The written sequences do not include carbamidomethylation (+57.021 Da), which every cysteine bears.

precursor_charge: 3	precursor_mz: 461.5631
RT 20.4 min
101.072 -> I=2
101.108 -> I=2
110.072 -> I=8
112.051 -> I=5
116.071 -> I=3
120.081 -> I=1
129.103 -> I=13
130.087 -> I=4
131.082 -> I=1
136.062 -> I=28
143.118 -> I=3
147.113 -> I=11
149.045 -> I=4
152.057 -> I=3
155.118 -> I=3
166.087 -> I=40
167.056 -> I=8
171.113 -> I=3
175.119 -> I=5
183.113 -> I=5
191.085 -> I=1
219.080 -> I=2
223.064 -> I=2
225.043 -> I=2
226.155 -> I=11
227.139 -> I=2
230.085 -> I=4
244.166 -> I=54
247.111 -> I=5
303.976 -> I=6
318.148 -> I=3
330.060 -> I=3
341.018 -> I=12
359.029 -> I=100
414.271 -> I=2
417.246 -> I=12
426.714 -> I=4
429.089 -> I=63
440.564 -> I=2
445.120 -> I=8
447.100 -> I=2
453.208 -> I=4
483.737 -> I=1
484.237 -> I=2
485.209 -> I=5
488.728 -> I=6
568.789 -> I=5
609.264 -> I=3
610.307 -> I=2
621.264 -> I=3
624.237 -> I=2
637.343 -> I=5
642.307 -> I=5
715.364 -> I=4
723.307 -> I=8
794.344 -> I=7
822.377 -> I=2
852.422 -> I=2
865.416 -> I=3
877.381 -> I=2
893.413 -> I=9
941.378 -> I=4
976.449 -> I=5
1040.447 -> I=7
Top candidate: VM(+15.99)AVNHGEDAVPK - confident
Chemical formula: C58H95N17O20S; Theoretical neutral mass: 1381.6660 Da; Matched intensity: 29%; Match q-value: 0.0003; Measured neutral mass: 1381.667 Da; Order not fixed by the main ion series: G7-D9
Annotated peaks:
immonium K	101.108
immonium H	110.072
y1-H2O	129.103
y1-NH3	130.087
y1	147.113
b2-CH4SO	183.113
y2-H2O	226.155
y2-NH3	227.139
y2	244.166
b2	247.111
b3	318.148
y4	414.271
y8²⁺	426.714
y9²⁺	483.737
b9²⁺	485.209
y11²⁺	568.789
y12-CH4SO²⁺	610.307
y12²⁺	642.307
y7	715.364
y8	852.422
b10-CH4SO	976.449
b10	1040.447

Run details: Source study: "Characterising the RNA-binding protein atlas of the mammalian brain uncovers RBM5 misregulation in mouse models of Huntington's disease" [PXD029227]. The biological material was derived from Mus musculus. Conditions of this sample: material: brain hemisphere dissociated cells; genotype: wild type (R6/2 littermate); treatment: UV cross-linked (254 nm); extract: oligo(dT) pull-down of RNA-bound peptides; method: Q Exactive HF, C18 nanoLC, DDA. Peptides were produced with trypsin as the protease. Fragmentation type: HCD.